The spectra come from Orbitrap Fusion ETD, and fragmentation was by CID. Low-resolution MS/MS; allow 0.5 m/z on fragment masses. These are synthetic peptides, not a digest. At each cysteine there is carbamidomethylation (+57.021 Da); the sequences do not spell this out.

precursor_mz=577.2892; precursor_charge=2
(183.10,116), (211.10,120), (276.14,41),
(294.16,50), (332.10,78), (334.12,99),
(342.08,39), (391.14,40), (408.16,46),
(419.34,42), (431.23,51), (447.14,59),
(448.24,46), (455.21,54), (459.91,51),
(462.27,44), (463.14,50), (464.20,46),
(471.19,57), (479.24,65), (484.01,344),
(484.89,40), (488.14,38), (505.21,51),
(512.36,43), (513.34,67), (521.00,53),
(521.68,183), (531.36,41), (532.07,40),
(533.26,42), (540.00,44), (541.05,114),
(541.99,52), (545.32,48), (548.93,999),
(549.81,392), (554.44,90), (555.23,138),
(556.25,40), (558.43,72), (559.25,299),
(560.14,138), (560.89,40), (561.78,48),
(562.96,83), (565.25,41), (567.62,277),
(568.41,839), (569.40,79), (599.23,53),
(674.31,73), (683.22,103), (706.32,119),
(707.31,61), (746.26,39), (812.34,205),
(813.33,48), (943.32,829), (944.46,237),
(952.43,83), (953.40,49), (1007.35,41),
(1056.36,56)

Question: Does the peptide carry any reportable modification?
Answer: No, nothing to report.

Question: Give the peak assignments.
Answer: 183.10 [a2], 211.10 [b2], 276.14 [y2-H2O], 294.16 [y2], 391.14 [y3-NH3], 408.16 [y3], 471.19 [b4], 555.23 [y4], 556.25 [y4 M+1], 568.41 [prec-H2O(2+)], 599.23 [b5], 683.22 [y5], 746.26 [b6], 812.34 [y6], 813.33 [y6 M+1], 943.32 [y7], 944.46 [y7 M+1], 1007.35 [b8]

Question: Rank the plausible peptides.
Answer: PIMEQFNFK
Estimated probability: 99%
Other possibilities: n/a

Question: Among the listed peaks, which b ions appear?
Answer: b2, b4, b5, b6 and b8.

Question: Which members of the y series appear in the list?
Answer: y2, y3, y4, y5, y6 and y7.

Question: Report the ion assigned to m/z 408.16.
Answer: m/z 408.16 is y3: the last 3 residues (NFK), charge 1+.